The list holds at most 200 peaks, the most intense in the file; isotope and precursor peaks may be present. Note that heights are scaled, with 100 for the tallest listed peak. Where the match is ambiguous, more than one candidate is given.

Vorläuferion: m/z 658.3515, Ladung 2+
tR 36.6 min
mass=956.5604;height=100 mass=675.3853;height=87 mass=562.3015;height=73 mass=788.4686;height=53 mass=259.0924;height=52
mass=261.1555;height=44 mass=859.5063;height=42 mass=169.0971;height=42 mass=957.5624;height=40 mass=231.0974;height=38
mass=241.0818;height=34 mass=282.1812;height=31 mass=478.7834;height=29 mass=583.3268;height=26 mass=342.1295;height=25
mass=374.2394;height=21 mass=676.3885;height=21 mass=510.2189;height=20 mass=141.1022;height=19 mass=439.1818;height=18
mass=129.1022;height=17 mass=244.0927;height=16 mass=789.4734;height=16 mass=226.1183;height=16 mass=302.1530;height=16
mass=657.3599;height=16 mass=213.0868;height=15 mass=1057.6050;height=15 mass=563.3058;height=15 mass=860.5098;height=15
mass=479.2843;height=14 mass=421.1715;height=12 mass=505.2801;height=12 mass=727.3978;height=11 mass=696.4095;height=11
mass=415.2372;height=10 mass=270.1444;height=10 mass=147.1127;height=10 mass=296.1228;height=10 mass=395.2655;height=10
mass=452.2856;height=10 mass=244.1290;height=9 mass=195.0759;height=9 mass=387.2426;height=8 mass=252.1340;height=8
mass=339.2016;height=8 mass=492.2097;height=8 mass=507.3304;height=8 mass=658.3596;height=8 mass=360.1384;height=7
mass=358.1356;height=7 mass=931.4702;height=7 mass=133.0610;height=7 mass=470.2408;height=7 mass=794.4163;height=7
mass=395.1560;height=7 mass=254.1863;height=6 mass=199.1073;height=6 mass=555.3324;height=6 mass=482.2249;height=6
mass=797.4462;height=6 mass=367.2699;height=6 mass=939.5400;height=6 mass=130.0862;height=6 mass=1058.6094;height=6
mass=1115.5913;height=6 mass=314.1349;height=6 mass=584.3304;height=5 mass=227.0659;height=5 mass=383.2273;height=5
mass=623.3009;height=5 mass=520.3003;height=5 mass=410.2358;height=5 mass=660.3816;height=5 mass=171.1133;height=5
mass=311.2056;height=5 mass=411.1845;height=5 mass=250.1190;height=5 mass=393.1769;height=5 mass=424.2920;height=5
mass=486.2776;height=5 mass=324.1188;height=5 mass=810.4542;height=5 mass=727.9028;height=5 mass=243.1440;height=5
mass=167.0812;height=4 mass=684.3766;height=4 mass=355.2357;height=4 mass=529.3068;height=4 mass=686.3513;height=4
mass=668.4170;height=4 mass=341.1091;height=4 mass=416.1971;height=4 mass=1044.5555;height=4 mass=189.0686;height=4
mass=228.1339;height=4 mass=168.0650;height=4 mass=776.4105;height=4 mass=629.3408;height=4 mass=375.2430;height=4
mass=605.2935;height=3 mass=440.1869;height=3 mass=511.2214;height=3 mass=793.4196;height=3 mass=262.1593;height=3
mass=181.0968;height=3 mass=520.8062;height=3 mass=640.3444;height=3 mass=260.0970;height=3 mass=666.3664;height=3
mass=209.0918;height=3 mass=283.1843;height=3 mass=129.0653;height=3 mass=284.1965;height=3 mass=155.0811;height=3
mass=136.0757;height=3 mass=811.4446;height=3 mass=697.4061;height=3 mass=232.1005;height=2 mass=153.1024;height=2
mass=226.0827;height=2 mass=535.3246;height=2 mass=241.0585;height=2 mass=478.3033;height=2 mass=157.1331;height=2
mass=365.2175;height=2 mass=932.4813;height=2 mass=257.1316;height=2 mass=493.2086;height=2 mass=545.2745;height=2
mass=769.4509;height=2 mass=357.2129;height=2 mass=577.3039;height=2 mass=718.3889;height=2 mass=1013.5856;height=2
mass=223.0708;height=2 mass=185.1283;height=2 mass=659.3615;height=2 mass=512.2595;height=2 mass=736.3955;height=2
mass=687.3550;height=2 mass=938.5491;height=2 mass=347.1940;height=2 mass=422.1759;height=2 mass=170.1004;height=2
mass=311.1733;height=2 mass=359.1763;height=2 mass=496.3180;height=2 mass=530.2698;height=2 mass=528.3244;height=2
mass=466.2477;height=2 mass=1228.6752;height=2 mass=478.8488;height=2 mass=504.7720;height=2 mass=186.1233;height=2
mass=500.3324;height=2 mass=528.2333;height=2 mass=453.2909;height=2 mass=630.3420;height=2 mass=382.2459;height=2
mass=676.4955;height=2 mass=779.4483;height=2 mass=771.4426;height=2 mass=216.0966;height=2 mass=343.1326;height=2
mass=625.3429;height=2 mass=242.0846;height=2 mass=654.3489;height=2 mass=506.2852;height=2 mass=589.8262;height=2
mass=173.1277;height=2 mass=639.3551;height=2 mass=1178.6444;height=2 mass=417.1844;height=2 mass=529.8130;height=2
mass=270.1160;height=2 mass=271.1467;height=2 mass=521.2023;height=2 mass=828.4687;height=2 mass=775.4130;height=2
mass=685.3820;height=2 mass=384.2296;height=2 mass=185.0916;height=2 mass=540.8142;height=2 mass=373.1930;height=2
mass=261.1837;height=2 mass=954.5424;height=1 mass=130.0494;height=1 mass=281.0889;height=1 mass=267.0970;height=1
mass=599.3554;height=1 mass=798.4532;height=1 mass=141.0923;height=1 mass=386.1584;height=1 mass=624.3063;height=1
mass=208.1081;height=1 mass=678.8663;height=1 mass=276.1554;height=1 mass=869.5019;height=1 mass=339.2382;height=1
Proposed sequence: EETPAILGMINK
Match confidence: 99%
Modified residues: none
Chemical formula: C57H98N14O19S
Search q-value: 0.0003
Neutral mass: 1314.688 Da
Order not shown by the fragments: none
Peaks accounted for:
- 129.1022: y1-H2O
- 130.0862: y1-NH3
- 141.1022: int. PA-CO
- 147.1127: y1
- 157.1331: int. AI-CO
- 169.0971: int. PA
- 170.1004: int. PA M+1
- 171.1133: int. LG
- 181.0968: int. TP-H2O
- 185.1283: int. AI
- 189.0686: int. GM
- 199.1073: int. TP
- 228.1339: int. IN
- 231.0974: a2
- 232.1005: a2 M+1
- 241.0818: b2-H2O
- 242.0846: b2-H2O M+1
- 243.1440: y2-H2O
- 244.1290: y2-NH3
- 252.1340: int. TPA-H2O
- 259.0924: b2
- 260.0970: b2 M+1
- 261.1555: y2
- 262.1593: y2 M+1
- 270.1444: int. TPA
- 271.1467: int. TPA M+1
- 282.1812: int. PAI
- 283.1843: int. PAI M+1
- 284.1965: int. ILG
- 302.1530: int. LGM
- 342.1295: b3-H2O
- 343.1326: b3-H2O M+1
- 355.2357: int. AILG
- 357.2129: y3-NH3
- 359.1763: int. MIN
- 360.1384: b3
- 374.2394: y3
- 375.2430: y3 M+1
- 383.2273: int. TPAI
- 384.2296: int. TPAI M+1
- 395.2655: int. PAIL
- 415.2372: int. ILGM
- 416.1971: int. GMIN
- 439.1818: b4-H2O
- 440.1869: b4-H2O M+1
- 452.2856: int. PAILG
- 453.2909: int. PAILG M+1
- 478.7834: y9²⁺
- 479.2843: y9²⁺ M+1
- 505.2801: y4
- 506.2852: y4 M+1
- 510.2189: b5-H2O
- 511.2214: b5-H2O M+1
- 520.3003: y10-H2O²⁺
- 520.8062: y10-H2O²⁺ M+1
- 528.2333: b5
- 529.3068: y10²⁺
- 529.8130: y10²⁺ M+1
- 545.2745: y5-NH3
- 562.3015: y5
- 563.3058: y5 M+1
- 583.3268: int. PAILGM
- 584.3304: int. PAILGM M+1
- 623.3009: b6-H2O
- 624.3063: b6-H2O M+1
- 675.3853: y6
- 676.3885: y6 M+1
- 771.4426: y7-NH3
- 788.4686: y7
- 789.4734: y7 M+1
- 859.5063: y8
- 860.5098: y8 M+1
- 939.5400: y9-NH3
- 956.5604: y9
- 957.5624: y9 M+1
- 1057.6050: y10
- 1058.6094: y10 M+1

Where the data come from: Proteolysis was carried out with trypsin. Instrument = Q Exactive HF; fragmentation = HCD.